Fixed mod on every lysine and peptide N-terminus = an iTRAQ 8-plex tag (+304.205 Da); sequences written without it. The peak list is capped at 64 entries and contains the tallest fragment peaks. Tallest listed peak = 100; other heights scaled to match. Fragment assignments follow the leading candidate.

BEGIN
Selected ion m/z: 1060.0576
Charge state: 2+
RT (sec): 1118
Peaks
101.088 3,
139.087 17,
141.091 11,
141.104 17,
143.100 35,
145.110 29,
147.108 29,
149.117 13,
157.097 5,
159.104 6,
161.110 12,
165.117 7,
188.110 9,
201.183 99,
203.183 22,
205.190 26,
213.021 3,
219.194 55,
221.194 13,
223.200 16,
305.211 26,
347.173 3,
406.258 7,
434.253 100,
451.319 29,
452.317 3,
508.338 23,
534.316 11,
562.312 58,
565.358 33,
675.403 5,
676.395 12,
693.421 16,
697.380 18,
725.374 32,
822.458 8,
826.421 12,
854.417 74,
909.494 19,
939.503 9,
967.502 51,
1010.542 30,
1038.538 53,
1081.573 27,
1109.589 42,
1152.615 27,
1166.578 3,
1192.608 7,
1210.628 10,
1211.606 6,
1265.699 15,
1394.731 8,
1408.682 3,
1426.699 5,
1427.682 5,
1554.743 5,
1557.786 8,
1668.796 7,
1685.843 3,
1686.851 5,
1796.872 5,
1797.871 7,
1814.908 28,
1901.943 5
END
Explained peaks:
- 451.32: y1 +K
- 508.34: y2 +G
- 565.36: y3 +G
- 693.42: y4 +Q
- 822.46: y5 +E
- 909.49: y6 +S
- 1010.54: y7 +T
- 1081.57: y8 +A
- 1152.62: y9 +A
- 1265.70: y10 +L
- 1394.73: y11 +E
- 1557.79: y12 +Y
- 1685.84: y13 +Q
- 434.25: b1 +E
- 562.31: b2 +Q
- 725.37: b3 +Y
- 854.42: b4 +E
- 967.50: b5 +L
- 1038.54: b6 +A
- 1109.59: b7 +A
- 1210.63: b8 +T
- 1426.70: b10 +SE
- 1554.74: b11 +Q
- 1668.80: b13 +GG
- 675.40: y4-H2O
- 676.40: y4-NH3
- 1192.61: b8-H2O
- 1408.68: b10-H2O
- 406.26: a1
- 534.32: a2
- 697.38: a3
- 826.42: a4
- 939.50: a5
- 305.21: whole tag
- 1686.85: y13 M+1
Likeliest peptide: EQYELAATSEQGGK
Match confidence: 99%
Calculated mass: 2118.1054 Da
Share of listed intensity explained: 62%
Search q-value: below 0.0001
Observed mass: 2118.101 Da
Residues whose order the peaks leave open: none

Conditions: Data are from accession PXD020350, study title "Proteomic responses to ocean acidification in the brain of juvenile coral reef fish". Sample: Acanthochromis polyacanthus. Experimental condition: material: whole brain; time: juvenile, 5 weeks old; extract: protein, tryptic peptides, SCX fractionated; mixed channels: control and elevated CO2 (short-term, long-term, inter-generational) for sensitive and tolerant parental phenotypes. Proteolysis was carried out with trypsin. Run on Q Exactive HF.